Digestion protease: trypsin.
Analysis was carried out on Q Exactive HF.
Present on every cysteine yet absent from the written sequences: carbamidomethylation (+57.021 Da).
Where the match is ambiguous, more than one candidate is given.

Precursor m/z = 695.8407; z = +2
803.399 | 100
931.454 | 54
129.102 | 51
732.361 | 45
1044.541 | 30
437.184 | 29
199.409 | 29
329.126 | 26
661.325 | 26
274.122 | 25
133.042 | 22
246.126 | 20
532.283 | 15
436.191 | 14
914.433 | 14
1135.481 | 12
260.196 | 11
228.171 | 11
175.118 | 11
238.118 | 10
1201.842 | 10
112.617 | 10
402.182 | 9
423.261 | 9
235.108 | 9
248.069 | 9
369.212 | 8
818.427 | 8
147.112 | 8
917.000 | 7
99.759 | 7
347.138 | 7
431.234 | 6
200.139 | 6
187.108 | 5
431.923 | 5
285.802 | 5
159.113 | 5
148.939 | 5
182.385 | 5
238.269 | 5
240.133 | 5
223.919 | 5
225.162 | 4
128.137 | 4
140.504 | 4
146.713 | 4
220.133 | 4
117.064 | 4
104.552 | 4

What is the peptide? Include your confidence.
VSCLQAAETGAQR, firm

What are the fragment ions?
y1 175.118
y4 431.234
y5 532.283
y6 661.325
y7 732.361
y8 803.399
y9 931.454
y10 1044.541
b2 187.108
b3 347.138
y9-NH3 914.433
b3-H2O 329.126
a2 159.113
int(CL-CO) 246.126
int(SC) 248.069
int(CL) 274.122
int(CLQ) 402.182
immonium C(cam) 133.042

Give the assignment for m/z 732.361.
The signal at m/z 732.361 is annotated y7: the last 7 residues (AETGAQR), charge 1+.

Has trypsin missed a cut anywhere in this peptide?
Missed sites: 0.